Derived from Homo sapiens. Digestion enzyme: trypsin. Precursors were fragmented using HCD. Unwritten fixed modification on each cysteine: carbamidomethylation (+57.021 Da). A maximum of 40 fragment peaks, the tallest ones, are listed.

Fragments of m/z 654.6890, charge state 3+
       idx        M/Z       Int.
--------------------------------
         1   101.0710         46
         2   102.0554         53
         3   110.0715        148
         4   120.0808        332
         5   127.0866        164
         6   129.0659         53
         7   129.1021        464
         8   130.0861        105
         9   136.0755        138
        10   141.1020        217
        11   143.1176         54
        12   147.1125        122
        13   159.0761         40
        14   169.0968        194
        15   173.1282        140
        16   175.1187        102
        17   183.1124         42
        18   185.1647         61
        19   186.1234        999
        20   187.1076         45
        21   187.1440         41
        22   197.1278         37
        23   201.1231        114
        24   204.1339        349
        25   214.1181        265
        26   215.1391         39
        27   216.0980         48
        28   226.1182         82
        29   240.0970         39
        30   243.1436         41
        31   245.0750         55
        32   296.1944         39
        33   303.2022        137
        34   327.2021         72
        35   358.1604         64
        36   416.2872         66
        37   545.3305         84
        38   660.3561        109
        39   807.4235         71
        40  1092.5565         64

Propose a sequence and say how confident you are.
{"NVLSLTNKGEVFN(+0.98)ELVGK": 0.99}

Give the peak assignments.
ion	m/z
imm. E	102.0554
imm. F	120.0808
y1-18	129.1021
y1-17	130.0861
y1	147.1125
int LS-28	173.1282
int LS-18	183.1124
a2	186.1234
y2-17	187.1076
int LT-28	187.1440
int LT-18	197.1278
int LS	201.1231
y2	204.1339
b2	214.1181
int LT	215.1391
int TN	216.0980
int NK	243.1436
int N(+0.98)E	245.0750
y3	303.2022
b3	327.2021
int N(+0.98)EL	358.1604
y4	416.2872
y5	545.3305
y6	660.3561
y7	807.4235
y10	1092.5565